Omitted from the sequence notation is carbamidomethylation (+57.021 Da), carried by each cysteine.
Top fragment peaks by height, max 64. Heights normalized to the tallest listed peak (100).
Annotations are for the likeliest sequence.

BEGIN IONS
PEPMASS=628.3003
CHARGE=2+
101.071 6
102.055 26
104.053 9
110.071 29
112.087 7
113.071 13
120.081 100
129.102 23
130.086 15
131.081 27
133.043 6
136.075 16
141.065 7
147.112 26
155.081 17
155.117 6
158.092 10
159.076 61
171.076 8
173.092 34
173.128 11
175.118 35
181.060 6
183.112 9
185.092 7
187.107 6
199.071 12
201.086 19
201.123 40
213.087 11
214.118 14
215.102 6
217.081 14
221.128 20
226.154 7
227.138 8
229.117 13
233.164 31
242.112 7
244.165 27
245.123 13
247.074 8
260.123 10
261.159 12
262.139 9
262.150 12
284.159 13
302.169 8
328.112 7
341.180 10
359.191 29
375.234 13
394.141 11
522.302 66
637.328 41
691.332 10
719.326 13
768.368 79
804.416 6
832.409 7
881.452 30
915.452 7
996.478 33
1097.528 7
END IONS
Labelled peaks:
  104.053 immonium M
  112.087 immonium R-17
  120.081 immonium F
  131.081 a2
  141.065 b2-18
  158.092 y1-17
  159.076 b2
  173.128 internal-LS-28
  175.118 y1
  183.112 internal-LS-18
  199.071 internal-TN(+0.98)-18
  201.123 internal-LS
  217.081 internal-TN(+0.98)
  229.117 internal-N(+0.98)L
  233.164 internal-FL-28
  242.112 b3-18
  245.123 y2-17
  247.074 internal-MD
  260.123 b3
  261.159 internal-FL
  262.150 y2
  375.234 y3
  394.141 internal-MDF
  522.302 y4
  637.328 y5
  768.368 y6
  881.452 y7
  996.478 y8
  1097.528 y9
Candidate: TGTN(+0.98)LMDFLSR
How sure: 0.99
PTMs: deamidation on N4
Chemical formula: C53H86N14O19S
Theoretical neutral mass: 1254.5914 Da
Precursor mass error: -4.3 ppm
Matched intensity: 61%
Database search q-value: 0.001
Source protein: Apolipoprotein A-II (Apoa2, P04638)
Location: 79-89
Species: Rattus norvegicus
Observed mass: 1254.586 Da
Stretches of unproven order: T1-G2

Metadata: The sample was taken from Rattus norvegicus. Recorded for this sample: method: nanoLC-MS/MS, data-dependent acquisition, label-free. The proteins were cleaved with trypsin.